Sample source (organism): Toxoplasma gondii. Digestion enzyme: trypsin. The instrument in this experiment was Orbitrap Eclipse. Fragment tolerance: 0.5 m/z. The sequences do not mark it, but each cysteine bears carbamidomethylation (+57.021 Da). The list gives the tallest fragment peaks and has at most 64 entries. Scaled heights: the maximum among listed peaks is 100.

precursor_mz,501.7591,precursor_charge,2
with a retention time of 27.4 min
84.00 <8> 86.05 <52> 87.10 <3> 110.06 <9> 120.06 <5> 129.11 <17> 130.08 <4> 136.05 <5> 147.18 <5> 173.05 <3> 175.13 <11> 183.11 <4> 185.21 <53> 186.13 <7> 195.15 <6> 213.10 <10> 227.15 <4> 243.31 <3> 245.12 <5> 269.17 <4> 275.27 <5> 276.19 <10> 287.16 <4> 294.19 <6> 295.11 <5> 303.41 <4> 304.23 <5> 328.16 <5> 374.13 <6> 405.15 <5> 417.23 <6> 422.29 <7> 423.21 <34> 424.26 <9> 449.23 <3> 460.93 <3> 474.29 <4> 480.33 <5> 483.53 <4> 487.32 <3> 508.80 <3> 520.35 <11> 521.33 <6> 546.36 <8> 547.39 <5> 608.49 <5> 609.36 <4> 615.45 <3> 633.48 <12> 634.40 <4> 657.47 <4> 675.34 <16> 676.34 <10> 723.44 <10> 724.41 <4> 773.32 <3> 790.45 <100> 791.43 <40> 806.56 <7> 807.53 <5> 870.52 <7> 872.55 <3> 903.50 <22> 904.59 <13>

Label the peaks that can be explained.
{"175.13": "y1 +R", "304.23": "y2 +E", "417.23": "y3 +I", "546.36": "y4 +E", "675.34": "y5 +E", "790.45": "y6 +D", "903.50": "y7 +L", "213.10": "b2 +VL", "328.16": "b3 +D", "287.16": "y2-NH3", "773.32": "y6-NH3", "195.15": "b2-H2O", "185.21": "a2", "86.05": "imm(L/I)", "791.43": "y6 13C", "904.59": "y7 13C"}

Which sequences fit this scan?
VLDEEIER (99%)

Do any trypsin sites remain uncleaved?
No, none.